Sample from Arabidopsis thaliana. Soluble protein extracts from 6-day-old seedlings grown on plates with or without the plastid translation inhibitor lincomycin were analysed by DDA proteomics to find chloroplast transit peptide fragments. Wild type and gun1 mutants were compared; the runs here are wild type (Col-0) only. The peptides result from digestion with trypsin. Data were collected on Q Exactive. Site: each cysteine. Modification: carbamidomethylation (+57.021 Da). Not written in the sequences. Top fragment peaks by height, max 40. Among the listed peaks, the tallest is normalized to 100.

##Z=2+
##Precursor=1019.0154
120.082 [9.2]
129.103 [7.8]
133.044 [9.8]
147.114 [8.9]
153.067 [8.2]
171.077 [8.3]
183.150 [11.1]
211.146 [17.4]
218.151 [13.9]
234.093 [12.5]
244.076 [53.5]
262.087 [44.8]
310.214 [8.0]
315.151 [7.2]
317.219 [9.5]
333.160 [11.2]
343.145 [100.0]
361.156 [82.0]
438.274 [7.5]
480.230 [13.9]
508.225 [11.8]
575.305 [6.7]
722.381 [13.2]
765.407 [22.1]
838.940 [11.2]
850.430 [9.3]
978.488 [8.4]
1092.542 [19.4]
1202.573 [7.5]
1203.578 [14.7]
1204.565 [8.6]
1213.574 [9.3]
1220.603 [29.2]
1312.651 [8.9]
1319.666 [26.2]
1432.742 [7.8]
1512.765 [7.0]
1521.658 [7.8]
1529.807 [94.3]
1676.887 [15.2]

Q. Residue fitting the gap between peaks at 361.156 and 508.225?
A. The difference is 147.069, which corresponds to phenylalanine (F), residue mass 147.068.

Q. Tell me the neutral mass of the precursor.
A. 2036.016 Da [(m/z − 1.00728) × 2].

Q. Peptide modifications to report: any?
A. No, none to report.

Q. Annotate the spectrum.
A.
147.114 y1
218.151 y2
317.219 y3
575.305 y5
722.381 y6
850.430 y7
978.488 y8
1092.542 y9
1220.603 y10
1319.666 y11
1432.742 y12
1529.807 y13
765.407 y13++
1676.887 y14
838.940 y14++
262.087 b2
361.156 b3
508.225 b4
129.103 y1-H2O
1202.573 y10-H2O
1203.578 y10-NH3
1512.765 y13-NH3
244.076 b2-H2O
343.145 b3-H2O
133.044 a1
234.093 a2
333.160 a3
480.230 a4
183.150 internal-PL-CO
211.146 internal-PL
310.214 internal-PLV
438.274 internal-PLVQ
120.082 immonium F

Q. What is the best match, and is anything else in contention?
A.
- CTVFPLVQNQQFEEVAK | 0.99

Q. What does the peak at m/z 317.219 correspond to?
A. The ion y3 gives the peak at m/z 317.219; it corresponds to the last 3 residues (VAK), charge 1+.

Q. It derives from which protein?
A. Glycine--tRNA ligase, mitochondrial 1 (At1g29880, O23627), residues 618 to 634.